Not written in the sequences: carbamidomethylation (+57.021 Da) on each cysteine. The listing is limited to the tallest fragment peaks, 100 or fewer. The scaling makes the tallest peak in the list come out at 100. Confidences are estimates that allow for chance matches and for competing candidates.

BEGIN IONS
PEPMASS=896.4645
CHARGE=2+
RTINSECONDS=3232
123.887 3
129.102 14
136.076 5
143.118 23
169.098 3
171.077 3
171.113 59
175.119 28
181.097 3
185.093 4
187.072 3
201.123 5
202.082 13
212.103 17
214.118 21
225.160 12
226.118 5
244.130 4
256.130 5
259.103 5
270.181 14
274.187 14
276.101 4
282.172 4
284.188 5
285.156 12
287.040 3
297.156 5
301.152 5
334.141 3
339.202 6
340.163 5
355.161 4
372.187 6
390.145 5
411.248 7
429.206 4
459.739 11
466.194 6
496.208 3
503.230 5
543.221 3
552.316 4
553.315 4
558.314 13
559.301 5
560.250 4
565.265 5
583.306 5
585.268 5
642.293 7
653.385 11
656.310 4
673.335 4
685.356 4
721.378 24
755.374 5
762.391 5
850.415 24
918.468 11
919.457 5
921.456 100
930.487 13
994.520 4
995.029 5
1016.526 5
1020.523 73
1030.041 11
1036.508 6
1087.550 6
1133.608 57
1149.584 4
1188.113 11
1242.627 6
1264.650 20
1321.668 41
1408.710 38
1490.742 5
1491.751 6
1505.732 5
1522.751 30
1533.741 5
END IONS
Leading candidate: VAVNSGMLVAEYFHVR (confidence 99%)
Molecular formula: C81H126N22O22S
Calculated monoisotopic mass: 1790.9138 Da
Intensity explained: 68%
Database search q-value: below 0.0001
Source protein: DUF4139 domain-containing protein (MXAN_0657, Q1DEJ8)
Location: 472-487
Protein's organism: Myxococcus xanthus
Measured neutral mass: 1790.914 Da
Matched peaks: imm Y 136.076; a2 143.118; b2 171.113; y1 175.119; internal NS 202.082; internal VN 214.118; internal NSG 259.103; b3 270.181; y2 274.187; internal SGM 276.101; internal AVN 285.156; internal VNS 301.152; internal AVNS 372.187; internal NSGM 390.145; y3 411.248; y4 558.314; b7-NH3 642.293; y5 721.378; b8-NH3 755.374; y6 850.415; y7 921.456; y8 1020.523; y9 1133.608; y10 1264.650; y11 1321.668; y12 1408.710; y13-NH3 1505.732; y13 1522.751

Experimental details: In terms of species, the sample is from Myxococcus xanthus DK 1622. Recorded for this sample: strain: DK1622 derivative. Proteolysis: trypsin. For these measurements the instrument was Q Exactive.